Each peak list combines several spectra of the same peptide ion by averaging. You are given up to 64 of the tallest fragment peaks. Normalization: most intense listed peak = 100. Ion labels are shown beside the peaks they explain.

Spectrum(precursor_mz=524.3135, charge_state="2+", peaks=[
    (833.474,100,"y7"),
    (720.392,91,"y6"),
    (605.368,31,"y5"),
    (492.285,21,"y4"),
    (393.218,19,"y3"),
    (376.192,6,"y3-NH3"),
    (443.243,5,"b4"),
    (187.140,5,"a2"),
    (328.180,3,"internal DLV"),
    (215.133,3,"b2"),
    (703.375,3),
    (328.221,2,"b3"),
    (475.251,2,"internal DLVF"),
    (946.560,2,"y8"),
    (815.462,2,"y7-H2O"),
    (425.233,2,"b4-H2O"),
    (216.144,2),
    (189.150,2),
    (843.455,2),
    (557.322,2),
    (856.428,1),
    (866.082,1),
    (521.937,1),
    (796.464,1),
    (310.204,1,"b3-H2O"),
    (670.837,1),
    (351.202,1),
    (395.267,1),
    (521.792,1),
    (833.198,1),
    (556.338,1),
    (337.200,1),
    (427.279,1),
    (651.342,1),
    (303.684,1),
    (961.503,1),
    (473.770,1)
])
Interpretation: TLLDLVFAR
Assignment confidence: very high, 99%
PTMs: none
Intensity explained: 91%
Bonds covered: 6 of 8

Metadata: Material from Zea mays was analysed. The peptide ions were fragmented by CID.